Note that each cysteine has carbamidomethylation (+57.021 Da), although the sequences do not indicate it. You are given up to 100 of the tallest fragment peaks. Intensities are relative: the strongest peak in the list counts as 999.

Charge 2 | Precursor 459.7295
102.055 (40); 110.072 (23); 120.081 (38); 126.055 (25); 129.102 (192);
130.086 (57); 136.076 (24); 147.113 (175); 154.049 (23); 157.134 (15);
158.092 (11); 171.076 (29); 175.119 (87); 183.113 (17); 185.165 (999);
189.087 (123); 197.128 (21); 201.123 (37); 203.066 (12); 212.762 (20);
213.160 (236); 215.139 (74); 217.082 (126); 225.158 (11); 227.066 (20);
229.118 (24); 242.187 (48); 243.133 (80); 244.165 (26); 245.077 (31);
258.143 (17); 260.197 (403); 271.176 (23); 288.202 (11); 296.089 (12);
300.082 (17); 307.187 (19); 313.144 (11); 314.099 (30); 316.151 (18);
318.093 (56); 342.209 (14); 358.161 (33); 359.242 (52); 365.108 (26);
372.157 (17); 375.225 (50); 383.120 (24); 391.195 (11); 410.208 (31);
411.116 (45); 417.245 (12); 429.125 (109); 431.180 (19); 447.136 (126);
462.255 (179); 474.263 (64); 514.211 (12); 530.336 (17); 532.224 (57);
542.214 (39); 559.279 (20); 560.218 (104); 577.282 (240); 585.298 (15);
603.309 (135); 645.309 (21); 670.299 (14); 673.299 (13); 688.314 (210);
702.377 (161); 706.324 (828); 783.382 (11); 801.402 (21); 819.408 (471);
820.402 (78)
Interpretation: SEVEDAIR
Estimated confidence: confident
Chemical formula: C37H63N11O16
Precursor mass error: -1.1 ppm
Explained intensity: 17%
Cleavages seen: 6 of 7
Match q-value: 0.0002
Observed mass: 917.444 Da
Fragment ions: 175.119 (y1+), 288.202 (y2+), 359.242 (y3+), 474.263 (y4+), 603.309 (y5+), 702.377 (y6+), 217.082 (b2+), 316.151 (b3+), 560.218 (b5+), 158.092 (y1-NH3+), 271.176 (y2-NH3+), 342.209 (y3-NH3+), 585.298 (y5-H2O+), 542.214 (b5-H2O+), 189.087 (a2+), 532.224 (a5+), 102.055 (Imm-E)

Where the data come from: The specimen is from Mus musculus. Recorded for this sample: genotype: wild type; material: intestine; extract: integral membrane fraction (carbonate-extracted); time: adult. For digestion, trypsin was used.